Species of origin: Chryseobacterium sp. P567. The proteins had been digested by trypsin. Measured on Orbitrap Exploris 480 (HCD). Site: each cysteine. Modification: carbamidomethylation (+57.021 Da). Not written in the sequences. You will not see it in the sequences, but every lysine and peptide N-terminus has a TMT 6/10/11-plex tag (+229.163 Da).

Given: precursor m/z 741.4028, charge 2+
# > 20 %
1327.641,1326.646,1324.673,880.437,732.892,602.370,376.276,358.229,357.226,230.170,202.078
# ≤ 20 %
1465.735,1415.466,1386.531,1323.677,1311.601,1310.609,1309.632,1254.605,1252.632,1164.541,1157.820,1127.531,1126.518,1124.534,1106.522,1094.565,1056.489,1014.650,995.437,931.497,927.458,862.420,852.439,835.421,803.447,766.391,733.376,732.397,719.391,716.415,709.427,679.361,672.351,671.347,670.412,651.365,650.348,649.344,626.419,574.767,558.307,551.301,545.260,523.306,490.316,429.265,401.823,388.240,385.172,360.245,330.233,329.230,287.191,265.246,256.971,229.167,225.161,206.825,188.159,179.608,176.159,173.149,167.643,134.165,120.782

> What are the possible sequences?
  GTYQSNPEK: 0.99

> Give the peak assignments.
230.17  tag ion
287.19  b1
360.25  a2
376.28  y1
388.24  b2
523.31  a3
551.30  b3
602.37  y3
651.37  a4
679.36  b4
716.42  y4
732.40  p-H2O++
732.89  p-NH3++
766.39  b5
803.45  y5
852.44  a6
862.42  b6-H2O
880.44  b6
931.50  y6
1094.57  y7
1106.52  b8

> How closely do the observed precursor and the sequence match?
The error is -1.2 ppm relative to the theoretical m/z of 741.4037.

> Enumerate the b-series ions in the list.
b1, b2, b3, b4, b5, b6 and b8.